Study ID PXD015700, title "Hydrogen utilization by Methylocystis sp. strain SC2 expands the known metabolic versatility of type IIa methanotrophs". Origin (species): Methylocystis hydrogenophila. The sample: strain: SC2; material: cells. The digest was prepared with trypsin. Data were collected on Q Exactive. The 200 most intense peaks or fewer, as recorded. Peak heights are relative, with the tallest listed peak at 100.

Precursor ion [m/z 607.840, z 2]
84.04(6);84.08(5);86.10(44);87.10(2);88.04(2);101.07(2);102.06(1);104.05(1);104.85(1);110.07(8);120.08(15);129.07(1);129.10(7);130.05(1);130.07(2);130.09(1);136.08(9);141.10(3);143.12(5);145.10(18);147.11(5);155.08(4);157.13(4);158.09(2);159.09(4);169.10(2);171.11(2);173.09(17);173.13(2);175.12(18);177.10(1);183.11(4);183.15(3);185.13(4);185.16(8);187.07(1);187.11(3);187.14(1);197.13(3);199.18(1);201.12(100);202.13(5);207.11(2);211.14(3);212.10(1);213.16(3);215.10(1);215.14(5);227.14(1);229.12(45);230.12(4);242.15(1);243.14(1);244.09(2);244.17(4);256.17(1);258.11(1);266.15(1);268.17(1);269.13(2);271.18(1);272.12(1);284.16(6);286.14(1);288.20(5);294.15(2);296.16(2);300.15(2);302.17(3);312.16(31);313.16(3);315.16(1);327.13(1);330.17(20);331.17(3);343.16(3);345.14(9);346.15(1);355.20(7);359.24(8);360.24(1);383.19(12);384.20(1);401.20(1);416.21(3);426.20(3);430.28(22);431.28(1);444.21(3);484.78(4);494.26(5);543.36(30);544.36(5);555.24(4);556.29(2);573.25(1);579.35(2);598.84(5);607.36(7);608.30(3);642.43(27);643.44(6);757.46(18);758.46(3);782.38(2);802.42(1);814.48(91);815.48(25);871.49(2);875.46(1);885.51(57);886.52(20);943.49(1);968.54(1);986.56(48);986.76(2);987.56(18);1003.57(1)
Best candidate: DLTAGDVIAALR
P(correct): 99%
Next best: none
Formula: C52H91N15O18
Calculated monoisotopic mass: 1213.6667 Da
Cleavages seen: 10 of 11
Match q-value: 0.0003
Measured neutral mass: 1213.665 Da
Interpreted peaks:
- Imm-L/I, 86.10
- Imm-L/I iso1, 87.10
- a1, 88.04
- internal AG-CO, 101.07
- internal AG, 129.07
- internal TA-CO, 145.10
- internal TA-H2O, 155.08
- internal IA-CO, 157.13
- y1-NH3, 158.09
- internal TA, 173.09
- y1, 175.12
- internal IA, 185.13
- internal VI-CO, 185.16
- internal DV-CO, 187.11
- internal LT-CO, 187.14
- internal LT-H2O, 197.13
- a2, 201.12
- a2 iso1, 202.13
- internal VI, 213.16
- internal DV, 215.10
- internal LT, 215.14
- b2, 229.12
- internal AGD, 244.09
- internal IAA, 256.17
- y2-NH3, 271.18
- internal GDV, 272.12
- y2, 288.20
- a3, 302.17
- b3-H2O, 312.16
- b3-H2O iso1, 313.16
- b3, 330.17
- b3 iso1, 331.17
- internal AGDV, 343.16
- internal TAGD, 345.14
- internal TAGD iso1, 346.15
- y3, 359.24
- y3 iso1, 360.24
- b4-H2O, 383.19
- b4-H2O iso1, 384.20
- b4, 401.20
- y4, 430.28
- y4 iso1, 431.28
- y10-H2O++, 484.78
- y5, 543.36
- y5 iso1, 544.36
- b6-H2O, 555.24
- b6, 573.25
- precursor-H2O++, 598.84
- y6, 642.43
- y6 iso1, 643.44
- y7, 757.46
- y7 iso1, 758.46
- y8, 814.48
- y8 iso1, 815.48
- y9, 885.51
- y9 iso1, 886.52
- y10, 986.56
- y10 iso1, 987.56